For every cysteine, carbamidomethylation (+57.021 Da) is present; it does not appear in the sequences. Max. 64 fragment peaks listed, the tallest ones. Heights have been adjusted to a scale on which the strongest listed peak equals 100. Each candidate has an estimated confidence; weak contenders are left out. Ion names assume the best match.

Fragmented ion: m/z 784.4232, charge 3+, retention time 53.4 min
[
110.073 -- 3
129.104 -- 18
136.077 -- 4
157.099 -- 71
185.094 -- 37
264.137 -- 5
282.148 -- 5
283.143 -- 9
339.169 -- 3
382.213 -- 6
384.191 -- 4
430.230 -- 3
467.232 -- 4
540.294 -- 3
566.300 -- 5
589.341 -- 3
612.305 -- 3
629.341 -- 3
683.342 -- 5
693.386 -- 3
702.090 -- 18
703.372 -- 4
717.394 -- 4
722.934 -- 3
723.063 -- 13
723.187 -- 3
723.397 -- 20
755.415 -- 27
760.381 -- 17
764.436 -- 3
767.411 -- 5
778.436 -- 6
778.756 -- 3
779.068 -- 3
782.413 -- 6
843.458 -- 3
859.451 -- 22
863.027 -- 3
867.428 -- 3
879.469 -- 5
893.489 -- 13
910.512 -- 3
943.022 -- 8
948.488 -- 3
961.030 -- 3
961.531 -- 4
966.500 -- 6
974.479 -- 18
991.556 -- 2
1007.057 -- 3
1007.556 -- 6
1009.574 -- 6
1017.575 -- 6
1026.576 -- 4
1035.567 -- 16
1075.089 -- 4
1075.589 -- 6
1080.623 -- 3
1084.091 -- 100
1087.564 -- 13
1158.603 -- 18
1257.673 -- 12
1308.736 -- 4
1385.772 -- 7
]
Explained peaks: 384.191 is y3 +HID, 540.294 is y4 +R, 760.381 is y6 +GY, 859.451 is y7 +V, 430.230 is y7^2, 974.479 is y8 +D, 1087.564 is y9 +I, 1158.603 is y10 +A, 1257.673 is y11 +V, 629.341 is y11^2, 1385.772 is y12 +K, 693.386 is y12^2, 778.436 is y14^2 +AV, 893.489 is y16^2 +TE, 943.022 is y17^2 +V, 1007.057 is y18^2 +Q, 1035.567 is y19^2 +G, 1084.091 is y20^2 +P, 723.063 is y20^3, 755.415 is y21^3 +P, 185.094 is b2 +SP, 282.148 is b3 +P, 339.169 is b4 +G, 467.232 is b5 +Q, 566.300 is b6 +V, 867.428 is b9 +TEA, 966.500 is b10 +V, 1075.089 is y20-18^2, 264.137 is b3-18, 948.488 is b10-18, 157.099 is a2, 778.756 is precursor-17^3, 283.143 is PGQ internal, 382.213 is PGQV internal, 612.305 is PGQVTE internal, 110.073 is imm(H), 136.077 is imm(Y), 723.397 is y20^3 M+1, 1007.556 is y18^2 M+1, 1075.589 is y20-18^2 M+1
Leading candidate: SPPGQVTEAVKVAIDVGYRHID
Match confidence: very strong
Modifications: none; Formula: C104H167N29O33; Precursor error: +8.4 ppm; Protein: Aldo-keto reductase family 1 member B1 (AKR1B1, P15121); Residues: 23-44; Precursor neutral mass: 2350.248 Da

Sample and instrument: organism=Homo sapiens. Fragmentation | HCD.